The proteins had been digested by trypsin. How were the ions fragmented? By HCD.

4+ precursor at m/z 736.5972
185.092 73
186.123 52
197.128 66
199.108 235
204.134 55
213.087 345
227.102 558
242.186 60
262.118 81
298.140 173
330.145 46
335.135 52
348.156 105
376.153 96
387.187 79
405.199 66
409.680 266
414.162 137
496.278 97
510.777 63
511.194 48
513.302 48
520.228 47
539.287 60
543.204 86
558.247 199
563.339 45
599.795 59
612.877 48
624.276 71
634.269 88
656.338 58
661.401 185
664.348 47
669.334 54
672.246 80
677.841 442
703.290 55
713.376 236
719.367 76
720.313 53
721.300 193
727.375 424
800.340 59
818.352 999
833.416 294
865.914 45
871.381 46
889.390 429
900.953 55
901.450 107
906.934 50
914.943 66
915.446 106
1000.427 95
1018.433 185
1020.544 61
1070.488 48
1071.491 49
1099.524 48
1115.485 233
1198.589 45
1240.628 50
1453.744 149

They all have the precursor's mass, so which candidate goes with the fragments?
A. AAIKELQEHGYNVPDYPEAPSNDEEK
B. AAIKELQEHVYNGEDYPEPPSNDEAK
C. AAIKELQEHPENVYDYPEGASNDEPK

A, i.e. AAIKELQEHGYNVPDYPEAPSNDEEK.

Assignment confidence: 99%
Peak assignments:
185.092  PS internal
197.128  VP internal
199.108  PE-CO internal
213.087  PD internal
227.102  PE internal
242.186  IK internal
298.140  PEA internal
335.135  GYN internal
376.153  PDY internal
387.187  y3-H2O
405.199  y3
409.680  y7++
414.162  PSND internal
496.278  b5-NH3
510.777  b9++
513.302  b5
520.228  y4
539.287  b10++
543.204  PSNDE internal
558.247  y10++
634.269  y5
669.334  b12-NH3++
672.246  PSNDEE internal
677.841  b12++
703.290  y6-H2O
721.300  y6
727.375  b13++
800.340  y7-H2O
818.352  y7
833.416  b15++
871.381  y8-H2O
889.390  y8
914.943  b16++
915.446  b16++ iso1
1000.427  y9-H2O
1018.433  y9
1020.544  b9
1115.485  y10
1240.628  b11
1453.744  b13